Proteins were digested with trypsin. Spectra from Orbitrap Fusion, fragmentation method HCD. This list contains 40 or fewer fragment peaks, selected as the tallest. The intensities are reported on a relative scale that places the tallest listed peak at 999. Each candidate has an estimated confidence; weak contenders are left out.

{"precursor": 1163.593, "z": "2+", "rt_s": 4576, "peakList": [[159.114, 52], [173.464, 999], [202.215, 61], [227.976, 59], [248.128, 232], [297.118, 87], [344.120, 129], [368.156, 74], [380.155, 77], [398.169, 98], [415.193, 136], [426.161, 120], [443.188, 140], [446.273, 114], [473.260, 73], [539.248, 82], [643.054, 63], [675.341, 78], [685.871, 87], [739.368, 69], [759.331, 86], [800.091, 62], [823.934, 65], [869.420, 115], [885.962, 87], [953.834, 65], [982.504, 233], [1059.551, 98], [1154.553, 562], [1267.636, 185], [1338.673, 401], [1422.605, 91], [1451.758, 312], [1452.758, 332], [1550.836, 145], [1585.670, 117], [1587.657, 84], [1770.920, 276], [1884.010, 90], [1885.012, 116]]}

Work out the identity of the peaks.
446.273 y4
675.341 y6 +ND
869.420 y8 +GH
982.504 y9 +I
1154.553 y11 +GD
1267.636 y12 +I
1338.673 y13 +A
1451.758 y14 +L
1550.836 y15 +V
1770.920 y17 +GY
885.962 y17^2
1884.010 y18 +I
344.120 b4
443.188 b5 +V
1059.551 b11
426.161 b5-NH3
539.248 b6-NH3
759.331 b8-NH3
415.193 a5
1452.758 y14 13C
1885.012 y18 13C

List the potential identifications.
#1 NGDGVIGYVLAIGDIGHNDSIAR	0.99

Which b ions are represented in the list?
b4, b5 and b11.

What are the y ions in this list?
y4, y6, y8, y9, y11, y12, y13, y14, y15, y17 and y18.